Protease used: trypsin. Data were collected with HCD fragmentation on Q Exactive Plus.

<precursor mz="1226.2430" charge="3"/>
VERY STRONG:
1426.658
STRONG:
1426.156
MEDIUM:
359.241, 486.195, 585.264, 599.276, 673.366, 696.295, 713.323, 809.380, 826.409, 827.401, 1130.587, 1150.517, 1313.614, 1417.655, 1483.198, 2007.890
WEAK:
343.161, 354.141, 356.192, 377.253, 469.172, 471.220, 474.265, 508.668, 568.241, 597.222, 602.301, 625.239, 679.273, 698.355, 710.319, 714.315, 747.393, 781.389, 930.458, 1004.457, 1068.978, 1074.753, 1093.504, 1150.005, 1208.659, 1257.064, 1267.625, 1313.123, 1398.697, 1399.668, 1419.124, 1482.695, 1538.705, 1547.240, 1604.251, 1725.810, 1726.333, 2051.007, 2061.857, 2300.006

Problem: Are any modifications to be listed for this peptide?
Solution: Yes, as follows: carbamidomethylation on C15.

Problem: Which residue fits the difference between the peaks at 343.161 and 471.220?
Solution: Peak-to-peak difference 128.059; matches glutamine (Q), residue mass 128.059.

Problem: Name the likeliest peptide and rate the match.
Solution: VQDQNQIPELNVYQC[+57.0215]GTYQMHSLQEAQDIAR
Estimated probability: 0.99

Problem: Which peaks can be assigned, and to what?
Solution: y24^2+ M+1 = 1426.658; y24^2+ = 1426.156; y24-NH3^2+ = 1417.655; b7 = 826.409; y10 = 1130.587; int(QDQN) = 486.195; b6-NH3 = 696.295; b7-NH3 = 809.380; b6 = 713.323; y6 = 673.366; b5 = 585.264; y3 = 359.241; y22^2+ M+1 = 1313.614; y17 = 2007.890; y17^2+ = 1004.457; b3 = 343.161; y11 = 1267.625; y25^2+ = 1482.695; y19^2+ = 1150.005; y12 = 1398.697; y22^2+ = 1313.123; b4 = 471.220; b5-NH3 = 568.241; y4 = 474.265; y8 = 930.458; int(NQI) = 356.192

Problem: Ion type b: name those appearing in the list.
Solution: b3, b4, b5, b6 and b7.